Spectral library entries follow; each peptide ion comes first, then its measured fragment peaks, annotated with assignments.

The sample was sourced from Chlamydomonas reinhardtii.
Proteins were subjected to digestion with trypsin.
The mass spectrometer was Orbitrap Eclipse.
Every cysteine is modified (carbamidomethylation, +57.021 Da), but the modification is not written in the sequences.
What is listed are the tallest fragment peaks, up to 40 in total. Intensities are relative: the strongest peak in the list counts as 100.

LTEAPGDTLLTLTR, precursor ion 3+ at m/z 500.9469
154.993 6
168.999 6
175.119 11 y1
181.517 56
187.144 17 a2
197.128 11 b2-H2O
215.139 27 b2
270.109 10 internal PGD
276.168 12 y2
353.146 14
371.156 11 internal PGDT
386.937 6
389.251 29 y3
415.218 9 b4
418.093 6
418.901 6
440.724 12
464.609 6
484.242 9 internal PGDTL
488.246 8
490.299 100 y4
506.939 6
534.807 18 y10-H2O 2+
543.811 18 y10 2+
584.471 6
585.372 8 y5-H2O
591.932 6
603.383 83 y5
674.241 6
698.457 7 y6-H2O
716.467 10 y6
767.356 19 b8-H2O
780.818 6
785.367 26 b8
817.516 7 y7
880.440 12 b9-H2O
898.453 22 b9
968.801 6
989.563 9 y9
1070.060 6
Estimated confidence: firm

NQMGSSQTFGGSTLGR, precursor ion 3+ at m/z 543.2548
157.134 5
181.513 17
185.129 7
219.149 5
221.128 7
226.082 5 b2-NH3
232.140 9 y2
243.109 18 b2
314.171 7
345.224 6 y3
371.195 5
374.150 6 b3
397.712 11 y8 2+
408.669 9
417.675 7
446.272 10 y4
481.760 18
482.203 8
486.777 6
531.289 10
533.305 10 y5
537.251 12 p-H2O 3+
590.326 27 y6
604.324 10
629.337 5 y7-H2O
640.788 7
647.347 100 y7
659.347 13
672.825 5
684.322 5 y14-H2O 2+
688.850 6
690.322 14
733.293 8 b7
764.358 5
772.430 7
794.416 25 y8
816.331 16 b8-H2O
834.341 16 b8
895.463 11 y9
901.474 9
Estimated confidence: firm